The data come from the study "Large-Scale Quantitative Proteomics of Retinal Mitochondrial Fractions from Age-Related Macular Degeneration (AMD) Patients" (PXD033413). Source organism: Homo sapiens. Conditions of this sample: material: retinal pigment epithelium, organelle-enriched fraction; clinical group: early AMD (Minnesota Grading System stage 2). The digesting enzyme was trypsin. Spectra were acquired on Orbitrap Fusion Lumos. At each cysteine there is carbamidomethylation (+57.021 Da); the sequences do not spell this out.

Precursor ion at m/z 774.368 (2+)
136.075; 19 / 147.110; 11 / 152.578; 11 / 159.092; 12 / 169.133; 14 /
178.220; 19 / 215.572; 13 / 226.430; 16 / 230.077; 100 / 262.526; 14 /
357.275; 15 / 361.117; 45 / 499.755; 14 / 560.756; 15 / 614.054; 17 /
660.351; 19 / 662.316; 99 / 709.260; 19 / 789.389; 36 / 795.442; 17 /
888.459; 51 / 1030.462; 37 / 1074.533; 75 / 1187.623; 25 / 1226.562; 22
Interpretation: DNMLWVEWTTPR
Conf.: 0.99
Mods: none
Formula: C70H102N18O20S
Intensity explained: 49%
Bond coverage: 6 of 11
Source protein: Interleukin-6 receptor subunit beta (IL6ST, P40189)
Taxon: Homo sapiens
Observed mass: 1546.721 Da
Order taken from the database: D1-N2, W8-R12
Labelled peaks: 159.092 immonium W | 230.077 b2+ | 361.117 b3+ | 660.351 y5+ | 789.389 y6+ | 888.459 y7+ | 1074.533 y8+ | 1187.623 y9+